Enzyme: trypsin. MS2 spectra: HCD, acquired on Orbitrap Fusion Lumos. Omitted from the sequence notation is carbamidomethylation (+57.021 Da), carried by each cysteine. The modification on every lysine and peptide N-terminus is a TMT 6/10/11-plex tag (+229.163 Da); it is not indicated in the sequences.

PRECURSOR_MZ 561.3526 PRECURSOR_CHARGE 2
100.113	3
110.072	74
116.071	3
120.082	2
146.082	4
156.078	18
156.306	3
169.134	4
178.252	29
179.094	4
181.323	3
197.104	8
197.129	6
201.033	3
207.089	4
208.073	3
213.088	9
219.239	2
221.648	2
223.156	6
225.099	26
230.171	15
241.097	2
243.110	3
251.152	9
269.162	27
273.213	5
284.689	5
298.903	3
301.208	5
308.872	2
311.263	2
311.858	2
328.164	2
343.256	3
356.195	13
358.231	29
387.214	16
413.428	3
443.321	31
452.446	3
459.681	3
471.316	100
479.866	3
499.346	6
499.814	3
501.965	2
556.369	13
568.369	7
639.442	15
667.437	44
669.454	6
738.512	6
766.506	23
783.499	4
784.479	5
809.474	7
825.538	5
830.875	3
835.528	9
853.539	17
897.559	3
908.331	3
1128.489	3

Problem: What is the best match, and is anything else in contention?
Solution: AGIPVVSHL
Confidence: confident, 99%

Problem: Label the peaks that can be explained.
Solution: 471.316 = b3, 110.072 = imm. H, 667.437 = b5, 443.321 = a3, 358.231 = b2, 269.162 = y2, 225.099 = internal SH, 766.506 = b6, 853.539 = b7, 639.442 = a5, 230.171 = cleaved tag, 356.195 = y3, 835.528 = b7-H2O, 251.152 = y2-H2O, 197.104 = internal SH-CO, 568.369 = b4, 738.512 = a6, 197.129 = internal PV, 273.213 = a1, 825.538 = a7, 301.208 = b1, 207.089 = internal SH-H2O, 169.134 = internal PV-CO

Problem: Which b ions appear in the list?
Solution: b1, b2, b3, b4, b5, b6 and b7.

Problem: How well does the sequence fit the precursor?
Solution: Referenced to the computed m/z of 561.3476, the error is +8.8 ppm.

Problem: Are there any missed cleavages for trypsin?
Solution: It has none.

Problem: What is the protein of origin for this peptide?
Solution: 3-methyl-2-oxobutanoate hydroxymethyltransferase (panB, B8G1S3), residues 129 to 137.